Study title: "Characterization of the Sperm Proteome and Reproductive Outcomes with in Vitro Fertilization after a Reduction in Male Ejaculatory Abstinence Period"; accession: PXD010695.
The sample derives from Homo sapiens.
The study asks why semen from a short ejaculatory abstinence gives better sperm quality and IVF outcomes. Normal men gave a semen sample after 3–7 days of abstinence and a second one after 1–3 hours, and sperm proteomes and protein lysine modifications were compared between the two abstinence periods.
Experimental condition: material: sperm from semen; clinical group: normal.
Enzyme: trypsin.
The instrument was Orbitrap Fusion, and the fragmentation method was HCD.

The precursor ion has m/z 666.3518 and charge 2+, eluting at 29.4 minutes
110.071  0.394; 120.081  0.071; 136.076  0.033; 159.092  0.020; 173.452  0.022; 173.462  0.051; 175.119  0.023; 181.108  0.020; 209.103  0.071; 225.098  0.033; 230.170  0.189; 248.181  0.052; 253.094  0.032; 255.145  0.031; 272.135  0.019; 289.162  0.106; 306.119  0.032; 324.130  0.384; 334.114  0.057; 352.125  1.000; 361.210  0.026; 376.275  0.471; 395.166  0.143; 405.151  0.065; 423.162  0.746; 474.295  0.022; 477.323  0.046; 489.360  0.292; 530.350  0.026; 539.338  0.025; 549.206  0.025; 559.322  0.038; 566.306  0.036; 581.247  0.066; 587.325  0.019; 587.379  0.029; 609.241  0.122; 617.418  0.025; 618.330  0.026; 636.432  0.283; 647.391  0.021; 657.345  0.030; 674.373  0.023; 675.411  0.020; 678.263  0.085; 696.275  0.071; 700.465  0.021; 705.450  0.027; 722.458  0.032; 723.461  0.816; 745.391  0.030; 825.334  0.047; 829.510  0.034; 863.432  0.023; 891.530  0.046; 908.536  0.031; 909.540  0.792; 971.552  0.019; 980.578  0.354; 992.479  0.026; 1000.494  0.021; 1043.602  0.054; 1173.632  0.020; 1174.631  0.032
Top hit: (ac)-GDHAWSFLK(tmt)
Conf.: high
Mods: acetylation on the N-terminus and a TMT 6/10/11-plex tag on K9 | Precursor error: +1.3 ppm | Explained intensity: 86% | Bonds covered: 7 of 8 | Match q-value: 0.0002 | Source protein: ADP/ATP translocase 1 (SLC25A4, P12235) | Position in protein: 2-10 | Measured neutral mass: 1330.689 Da | Order not shown by the fragments: G1-D2
Explained peaks: immonium H 110.071 | immonium F 120.081 | immonium W 159.092 | internal HA-28 181.108 | internal HA 209.103 | internal DH-28 225.098 | tag ion 230.170 | internal DH 253.094 | a(3) 324.130 | b(3)-18 334.114 | b(3) 352.125 | y(1) 376.275 | a(4) 395.166 | b(4)-18 405.151 | b(4) 423.162 | y(2) 489.360 | y(7)^2 559.322 | a(5) 581.247 | b(5) 609.241 | y(3) 636.432 | precursor-18^2 657.345 | b(6)-18 678.263 | b(6) 696.275 | y(4)-18 705.450 | y(4) 723.461 | b(7)-18 825.334 | y(5)-18 891.530 | y(5) 909.540 | y(6) 980.578